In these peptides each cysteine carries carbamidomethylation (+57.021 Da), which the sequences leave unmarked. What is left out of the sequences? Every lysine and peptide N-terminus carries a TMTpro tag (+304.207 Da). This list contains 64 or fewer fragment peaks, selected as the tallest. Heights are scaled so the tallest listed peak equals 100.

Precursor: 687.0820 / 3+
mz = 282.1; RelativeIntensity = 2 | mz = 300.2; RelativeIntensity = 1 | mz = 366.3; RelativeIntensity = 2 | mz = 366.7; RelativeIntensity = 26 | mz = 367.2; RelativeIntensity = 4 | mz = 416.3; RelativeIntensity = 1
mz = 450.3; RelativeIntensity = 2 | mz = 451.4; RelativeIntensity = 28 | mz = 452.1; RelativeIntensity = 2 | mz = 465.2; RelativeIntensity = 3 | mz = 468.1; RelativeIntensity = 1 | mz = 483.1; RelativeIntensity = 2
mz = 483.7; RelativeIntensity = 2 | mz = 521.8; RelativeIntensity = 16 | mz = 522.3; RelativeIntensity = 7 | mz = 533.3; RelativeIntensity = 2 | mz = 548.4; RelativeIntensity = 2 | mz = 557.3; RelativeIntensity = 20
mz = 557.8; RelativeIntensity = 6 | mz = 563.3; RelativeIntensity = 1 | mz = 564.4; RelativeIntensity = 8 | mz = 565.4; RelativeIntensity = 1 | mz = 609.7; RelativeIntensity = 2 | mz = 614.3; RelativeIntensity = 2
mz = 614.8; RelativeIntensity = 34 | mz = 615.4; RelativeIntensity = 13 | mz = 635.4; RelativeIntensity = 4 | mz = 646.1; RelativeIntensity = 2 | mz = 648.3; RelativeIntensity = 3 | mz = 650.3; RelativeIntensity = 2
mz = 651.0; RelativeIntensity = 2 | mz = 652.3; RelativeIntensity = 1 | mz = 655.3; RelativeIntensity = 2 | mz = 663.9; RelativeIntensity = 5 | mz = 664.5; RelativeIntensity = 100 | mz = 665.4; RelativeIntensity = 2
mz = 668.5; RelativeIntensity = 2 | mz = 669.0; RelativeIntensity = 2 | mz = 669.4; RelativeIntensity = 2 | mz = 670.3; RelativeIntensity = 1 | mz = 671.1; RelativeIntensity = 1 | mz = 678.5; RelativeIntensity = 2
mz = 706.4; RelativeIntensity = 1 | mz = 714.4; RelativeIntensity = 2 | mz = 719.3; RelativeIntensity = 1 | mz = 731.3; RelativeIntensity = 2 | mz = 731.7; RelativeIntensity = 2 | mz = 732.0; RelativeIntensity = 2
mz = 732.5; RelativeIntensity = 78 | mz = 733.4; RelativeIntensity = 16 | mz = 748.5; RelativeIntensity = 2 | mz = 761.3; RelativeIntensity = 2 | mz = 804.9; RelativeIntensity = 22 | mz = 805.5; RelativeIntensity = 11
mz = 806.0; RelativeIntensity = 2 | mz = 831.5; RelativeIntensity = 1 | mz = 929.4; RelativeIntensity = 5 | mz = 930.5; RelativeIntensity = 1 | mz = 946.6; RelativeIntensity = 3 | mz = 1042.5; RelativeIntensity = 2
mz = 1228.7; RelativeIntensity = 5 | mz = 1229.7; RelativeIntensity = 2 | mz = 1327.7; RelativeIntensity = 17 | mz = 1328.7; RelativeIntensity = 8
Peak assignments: [(451.4, "y1"), (564.4, "y2"), (635.4, "y3"), (732.5, "y4"), (366.7, "y4^2"), (946.6, "y6"), (650.3, "y10^2"), (929.4, "b6"), (521.8, "b7^2"), (557.3, "b8^2"), (1228.7, "b9"), (614.8, "b9^2"), (1327.7, "b10"), (664.5, "b10^2"), (804.9, "b13^2"), (565.4, "y2+i"), (930.5, "b6+i"), (1229.7, "b9+i"), (1328.7, "b10+i")]
What it could be:
- LLDDPALADVPAIK	0.99
PTMs: only the fixed ones
Chemical formula: C82[13C]14H161N17[15N]4O27
Error: +1.0 ppm
Share of listed intensity explained: 74%
Backbone bonds with an ion: 9 of 13
Protein: ABC transporter (Iron.B12.siderophore.hemin), periplasmic substrate-binding component (KY5_3052c, A0A291Q8E2)
Order taken from the database: L1-D4, P5-A6

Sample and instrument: The sample analysed here came from Streptomyces formicae. Protease for the digest: trypsin. Which instrument and fragmentation? Orbitrap Eclipse and CID. Fragment masses are of low resolution, good to about 0.5 m/z.